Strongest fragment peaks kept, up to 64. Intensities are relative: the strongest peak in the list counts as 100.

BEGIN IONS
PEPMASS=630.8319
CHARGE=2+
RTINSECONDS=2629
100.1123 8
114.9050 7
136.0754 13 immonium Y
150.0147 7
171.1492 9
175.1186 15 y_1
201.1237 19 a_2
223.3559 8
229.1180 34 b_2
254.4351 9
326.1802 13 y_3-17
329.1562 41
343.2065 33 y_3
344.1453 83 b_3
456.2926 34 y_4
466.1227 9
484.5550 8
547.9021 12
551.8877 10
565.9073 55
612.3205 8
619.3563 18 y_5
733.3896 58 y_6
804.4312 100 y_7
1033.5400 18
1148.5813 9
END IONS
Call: IDDIANYIPAR (99%)
Mods: none
Chemical formula: C56H89N15O18
Bonds covered: 8 of 10
From protein: Cobalamin biosynthesis protein CobD (cbiB, Q180T1)
Residues: 200-210
Organism: Clostridioides difficile
Order not shown by the fragments: I1-D2, P9-A10

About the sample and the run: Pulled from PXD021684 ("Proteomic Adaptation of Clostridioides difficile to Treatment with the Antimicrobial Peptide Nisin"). Sample: Clostridioides difficile 630. Sample details: strain: 630Δerm; genotype: wild type; material: cells; medium: brain heart infusion; treatment: none (control, before nisin); time: 0 min; extract: membrane fraction; method: Q Exactive, top10 DDA. The proteins had been digested by trypsin. Acquired with HCD fragmentation.